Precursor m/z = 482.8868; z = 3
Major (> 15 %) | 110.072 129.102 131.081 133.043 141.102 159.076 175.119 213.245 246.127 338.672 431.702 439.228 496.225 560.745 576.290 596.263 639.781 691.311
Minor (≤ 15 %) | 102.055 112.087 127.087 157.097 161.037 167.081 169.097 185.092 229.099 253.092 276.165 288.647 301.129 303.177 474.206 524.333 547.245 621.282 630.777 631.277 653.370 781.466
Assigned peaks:
  102.055 imm(E)
  112.087 imm(R-NH3)
  131.081 internal SA-CO
  141.102 a2
  157.097 internal PS-CO
  159.076 internal SA
  167.081 internal PS-H2O
  169.097 b2
  175.119 y1
  185.092 internal PS
  338.672 y5^2
  431.702 y7^2
  496.225 y8^2
  560.745 y9^2
  596.263 y10^2
  630.777 y11-H2O^2
  639.781 y11^2
Proposed peptide: APSAEEADEESRR (prob. 0.99)
Elemental formula: C56H91N19O26 | Error: +0.2 ppm | Backbone bonds with an ion: 7 of 12 | Protein's organism: Dreissena polymorpha | Measured neutral mass: 1445.639 Da | Order not shown by the fragments: A1-P2, A7-D8, E9-R12

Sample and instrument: The sample was taken from Dreissena polymorpha. The enzyme used for digestion was trypsin. Instrument: Q Exactive.